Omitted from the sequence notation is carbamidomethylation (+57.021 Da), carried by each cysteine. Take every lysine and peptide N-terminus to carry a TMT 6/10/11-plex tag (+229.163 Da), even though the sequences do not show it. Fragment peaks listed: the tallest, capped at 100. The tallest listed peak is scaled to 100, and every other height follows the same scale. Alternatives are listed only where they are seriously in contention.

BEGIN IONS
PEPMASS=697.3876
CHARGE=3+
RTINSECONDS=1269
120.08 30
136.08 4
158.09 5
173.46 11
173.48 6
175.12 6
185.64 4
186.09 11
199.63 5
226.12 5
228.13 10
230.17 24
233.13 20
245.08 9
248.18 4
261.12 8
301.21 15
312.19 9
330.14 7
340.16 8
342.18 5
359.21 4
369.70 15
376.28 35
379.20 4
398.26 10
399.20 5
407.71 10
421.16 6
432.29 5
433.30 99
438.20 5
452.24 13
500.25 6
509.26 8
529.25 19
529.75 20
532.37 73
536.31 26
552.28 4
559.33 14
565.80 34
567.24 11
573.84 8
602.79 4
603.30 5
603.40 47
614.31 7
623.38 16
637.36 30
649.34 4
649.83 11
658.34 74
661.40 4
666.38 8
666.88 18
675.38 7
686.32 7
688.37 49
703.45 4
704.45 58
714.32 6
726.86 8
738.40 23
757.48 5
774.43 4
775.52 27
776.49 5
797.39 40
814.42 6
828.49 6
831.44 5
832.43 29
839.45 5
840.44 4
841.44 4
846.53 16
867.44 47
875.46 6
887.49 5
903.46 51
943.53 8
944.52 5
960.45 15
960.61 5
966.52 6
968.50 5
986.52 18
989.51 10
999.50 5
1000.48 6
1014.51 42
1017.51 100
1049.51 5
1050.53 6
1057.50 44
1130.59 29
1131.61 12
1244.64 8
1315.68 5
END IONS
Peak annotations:
mz,ion
376.28,y1 +K
433.30,y2 +G
532.37,y3 +V
603.40,y4 +A
704.45,y5 +T
846.53,y7 +AA
359.21,b1 +E
559.33,b3 +SL
688.37,b4 +E
832.43,b6 +SG
903.46,b7 +A
1017.51,b8 +N
1130.59,b9 +I
1244.64,b10 +N
1315.68,b11 +A
757.48,y6-H2O
943.53,y8-NH3
814.42,b6-H2O
999.50,b8-H2O
1000.48,b8-NH3
875.46,a7
989.51,a8
228.13,int. AVG
330.14,int. SGAN
342.18,int. NIN
230.17,tag ion
ID: ESLESGANINAATAVGK - very strong, 99%
Mods: only the fixed ones
Elemental formula: C83[13C]8H154N22[15N]2O31
Theoretical neutral mass: 2089.1421 Da
Mass error: -0.5 ppm
Matched intensity: 44%
Protein's organism: Chlamydomonas reinhardtii
Order not fixed by the main ion series: S2-L3, S5-G6

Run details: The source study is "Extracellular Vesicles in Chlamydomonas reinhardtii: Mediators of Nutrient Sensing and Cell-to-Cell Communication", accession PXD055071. Sample species: Chlamydomonas reinhardtii. Experimental condition: material: extracellular vesicles from culture medium. Protease for the digest: trypsin. Acquisition details: instrument Orbitrap Fusion, fragmentation HCD.